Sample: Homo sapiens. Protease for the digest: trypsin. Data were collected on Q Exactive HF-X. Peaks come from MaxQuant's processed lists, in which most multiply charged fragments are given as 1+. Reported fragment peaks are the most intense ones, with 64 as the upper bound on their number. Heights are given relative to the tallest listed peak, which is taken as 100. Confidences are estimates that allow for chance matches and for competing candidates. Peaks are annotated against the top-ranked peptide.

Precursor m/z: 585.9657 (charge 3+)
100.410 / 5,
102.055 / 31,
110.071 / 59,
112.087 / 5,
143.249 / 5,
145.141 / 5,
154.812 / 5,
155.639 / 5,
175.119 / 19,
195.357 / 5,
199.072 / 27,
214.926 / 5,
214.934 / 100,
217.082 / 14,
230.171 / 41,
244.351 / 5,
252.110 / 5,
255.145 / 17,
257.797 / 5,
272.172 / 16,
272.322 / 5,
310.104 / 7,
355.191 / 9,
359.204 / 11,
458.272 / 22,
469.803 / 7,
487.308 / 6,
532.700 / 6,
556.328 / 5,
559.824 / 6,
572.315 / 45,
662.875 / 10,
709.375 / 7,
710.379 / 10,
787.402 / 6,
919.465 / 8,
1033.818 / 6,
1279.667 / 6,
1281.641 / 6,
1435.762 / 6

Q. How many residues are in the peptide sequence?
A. The peptide has 13 residues.

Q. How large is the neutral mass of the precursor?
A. In daltons, 1754.875, from (m/z − 1.00728) × 3.

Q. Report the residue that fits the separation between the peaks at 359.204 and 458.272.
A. The gap equals 99.068 and corresponds to valine (V), which has a residue mass of 99.068.

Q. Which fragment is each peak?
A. 175.119 y1 +R | 272.172 y2 +P | 359.204 y3 +S | 458.272 y4 +V | 572.315 y5 +N | 709.375 y6 +H | 355.191 y6²⁺ | 217.082 b2 +[+42.0106]-SS | 919.465 b6 | 255.145 y2-NH3 | 199.072 b2-H2O | 102.055 a1 | 252.110 internal HN | 487.308 internal K[+229.1629]E | 110.071 imm. H | 112.087 imm. R-NH3 | 230.171 intact tag

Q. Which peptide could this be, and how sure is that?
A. [+42.0106]-SSESK[+229.1629]EQHNVSPR [very strong, 99%]

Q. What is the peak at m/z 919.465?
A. The ion b6 accounts for m/z 919.465: the first 6 residues (SSESKE), charge 1+.

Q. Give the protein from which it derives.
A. Sulfate transporter (SLC26A2, P50443), residues 2 to 14.

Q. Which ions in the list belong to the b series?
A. b2 and b6.